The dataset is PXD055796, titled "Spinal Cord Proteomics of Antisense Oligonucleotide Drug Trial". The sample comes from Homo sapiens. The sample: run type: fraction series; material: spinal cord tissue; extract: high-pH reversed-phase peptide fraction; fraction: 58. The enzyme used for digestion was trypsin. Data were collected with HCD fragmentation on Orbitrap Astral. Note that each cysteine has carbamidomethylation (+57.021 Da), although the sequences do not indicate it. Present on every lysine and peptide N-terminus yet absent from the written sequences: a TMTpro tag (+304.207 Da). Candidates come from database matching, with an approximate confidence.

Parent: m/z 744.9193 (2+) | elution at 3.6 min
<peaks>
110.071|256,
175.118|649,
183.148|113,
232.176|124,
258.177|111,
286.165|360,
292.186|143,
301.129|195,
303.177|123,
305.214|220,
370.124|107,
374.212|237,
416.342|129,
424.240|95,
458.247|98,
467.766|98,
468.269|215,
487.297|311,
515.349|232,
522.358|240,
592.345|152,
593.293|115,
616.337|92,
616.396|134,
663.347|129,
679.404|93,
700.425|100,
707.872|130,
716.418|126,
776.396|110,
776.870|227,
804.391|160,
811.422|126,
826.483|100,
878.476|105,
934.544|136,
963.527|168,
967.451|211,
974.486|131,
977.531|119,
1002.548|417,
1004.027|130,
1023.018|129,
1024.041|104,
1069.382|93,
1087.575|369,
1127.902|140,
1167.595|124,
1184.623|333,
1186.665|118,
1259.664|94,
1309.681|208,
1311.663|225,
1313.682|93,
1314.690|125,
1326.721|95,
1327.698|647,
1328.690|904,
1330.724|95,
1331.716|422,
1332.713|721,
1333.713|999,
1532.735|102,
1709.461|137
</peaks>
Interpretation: PLTQEEIAQR (high)
Mods: only the fixed ones; Molecular formula: C58[13C]7H110N16[15N]2O21; Calculated monoisotopic mass: 1487.8268 Da; Intensity explained: 22%; Bond coverage: 8 of 9; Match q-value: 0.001; Protein's organism: Homo sapiens; Neutral mass: 1487.824 Da; Stretches of unproven order: Q4-E5
Fragment annotation: 175.12 is y1+ | 303.18 is y2+ | 305.21 is whole tag | 374.21 is y3+ | 487.30 is y4+ | 515.35 is b2+ | 616.34 is y5+ | 616.40 is b3+ | 974.49 is y8+ | 1002.55 is b6+ | 1087.58 is y9+ | 1186.67 is b8+